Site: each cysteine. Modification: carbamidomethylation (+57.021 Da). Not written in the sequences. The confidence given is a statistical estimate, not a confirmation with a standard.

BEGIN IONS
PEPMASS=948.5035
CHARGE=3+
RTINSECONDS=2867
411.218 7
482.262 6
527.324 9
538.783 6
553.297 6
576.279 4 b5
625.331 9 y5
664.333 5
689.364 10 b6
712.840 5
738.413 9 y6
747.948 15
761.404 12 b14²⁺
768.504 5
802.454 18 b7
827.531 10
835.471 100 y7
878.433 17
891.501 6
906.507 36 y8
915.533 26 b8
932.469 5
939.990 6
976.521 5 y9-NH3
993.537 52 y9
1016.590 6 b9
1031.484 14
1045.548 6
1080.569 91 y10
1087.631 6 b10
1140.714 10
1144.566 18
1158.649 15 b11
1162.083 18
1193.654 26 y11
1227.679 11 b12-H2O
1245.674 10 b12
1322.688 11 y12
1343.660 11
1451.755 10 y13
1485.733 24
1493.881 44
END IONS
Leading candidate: KDFGQILITAASFEELSSAPISYISR
Certainty: confident
Alternative assignments: n/a
PTMs: none | Calculated mass: 2842.4753 Da | Error: +4.7 ppm | Matched intensity: 65% | Cleavages seen: 17 of 25 | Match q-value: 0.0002 | Source protein: TSK-associating protein 1 (TSA1, F4ICX9) | Taxon: Arabidopsis thaliana | Precursor neutral mass: 2842.489 Da

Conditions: Species sampled: Arabidopsis thaliana. Experimental condition: material: rosette leaf, StrepTactin affinity eluate. Proteins were cut into peptides with trypsin. The instrument in this experiment was Q Exactive.